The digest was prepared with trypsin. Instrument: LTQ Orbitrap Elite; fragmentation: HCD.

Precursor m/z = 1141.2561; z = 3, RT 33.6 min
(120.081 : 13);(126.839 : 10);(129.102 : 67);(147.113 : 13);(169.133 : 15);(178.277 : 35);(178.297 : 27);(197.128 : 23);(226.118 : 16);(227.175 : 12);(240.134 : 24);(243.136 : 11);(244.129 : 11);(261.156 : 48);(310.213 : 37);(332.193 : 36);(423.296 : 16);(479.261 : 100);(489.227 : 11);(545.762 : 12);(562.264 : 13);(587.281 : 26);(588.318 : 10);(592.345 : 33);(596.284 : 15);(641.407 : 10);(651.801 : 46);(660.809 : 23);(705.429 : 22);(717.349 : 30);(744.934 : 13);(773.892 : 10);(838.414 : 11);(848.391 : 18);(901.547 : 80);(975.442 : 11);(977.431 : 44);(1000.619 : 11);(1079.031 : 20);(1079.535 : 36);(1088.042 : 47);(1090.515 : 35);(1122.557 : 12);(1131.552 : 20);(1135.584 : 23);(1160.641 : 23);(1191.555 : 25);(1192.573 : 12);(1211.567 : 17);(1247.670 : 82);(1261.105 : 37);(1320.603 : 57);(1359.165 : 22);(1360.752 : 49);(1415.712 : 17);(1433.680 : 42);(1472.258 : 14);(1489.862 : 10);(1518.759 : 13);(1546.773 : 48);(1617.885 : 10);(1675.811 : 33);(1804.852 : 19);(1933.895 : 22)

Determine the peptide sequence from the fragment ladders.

Precursor m/z = 1141.2561, charge = 3+, neutral mass = 3420.746 Da.

y fragments, read from the C-terminus, starting with one water and one proton (19.018):
y1 147.113: +128.095 = K
y2 261.156: +114.043 = N
y3 332.193: +71.037 = A
y4 479.261: +147.068 = F
y5 592.345: +113.084 = L/I
y6 705.429: +113.084 = L/I
y8 901.547: +196.118 = a mass that would fit P + V
y9 1000.619: +99.072 = V
y10 1160.641: +160.022 = C(+57.02)
y11 1247.670: +87.029 = S
y12 1360.752: +113.082 = L/I
y14 1617.885: +257.133 = a mass that would fit A + W, or E + K, or R + T
Step from the last y ion to MH+: 1803.87 = a gap, not read here

b series from the N-terminal end, starting value H+ (1.007):
b? 562.264: +561.257 = a gap, not read here
b? 848.391: +286.127 = a gap, not read here
b? 977.431: +129.040 = E
b? 1090.515: +113.084 = L/I
b? 1191.555: +101.040 = T
b? 1320.603: +129.048 = E
b? 1433.680: +113.077 = L/I
b? 1546.773: +113.093 = L/I
b? 1675.811: +129.038 = E
b? 1804.852: +129.041 = E
b? 1933.895: +129.043 = E

Joining the ladders at b 1933.895 and y 1360.752: 128.11 = K

These singly charged ions give only part of the sequence: {561.257}{286.127}ELTELLEEEKLSC[+57.0215]V{196.118}LLFANK. Mass does not tell L from I, so L stands for either.

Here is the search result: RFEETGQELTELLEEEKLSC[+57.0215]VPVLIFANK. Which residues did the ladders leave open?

The gap of 561.257 is RFEE, calculated 561.255.
The gap of 286.127 is TGQ, calculated 286.128.
The gap of 196.118 is PV, calculated 196.121.
Total: 3420.749 Da calculated, 3420.746 Da from the precursor.

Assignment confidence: 0.99
Peaks accounted for:
147.113	y1
261.156	y2
332.193	y3
479.261	y4
240.134	y4^2
592.345	y5
705.429	y6
901.547	y8
1000.619	y9
1160.641	y10
1247.670	y11
1360.752	y12
744.934	y13^2
1617.885	y14
562.264	b4
848.391	b7
977.431	b8
489.227	b8^2
1090.515	b9
545.762	b9^2
1191.555	b10
596.284	b10^2
1320.603	b11
660.809	b11^2
1433.680	b12
717.349	b12^2
1546.773	b13
773.892	b13^2
1675.811	b14
838.414	b14^2
1804.852	b15
1933.895	b16
1088.042	b18^2
1131.552	b19^2
1211.567	b20^2
1261.105	b21^2
1359.165	b23^2
1415.712	b24^2
1472.258	b25^2
129.102	y1-18
244.129	y2-17
587.281	b10-18^2
651.801	b11-18^2
1079.031	b18-18^2
1079.535	b18-17^2
1122.557	b19-18^2
1135.584	p-17^3
169.133	VP-28 internal
197.128	VP internal
227.175	LL internal
243.136	EL internal
310.213	PVL internal
423.296	PVLI internal
120.081	imm. F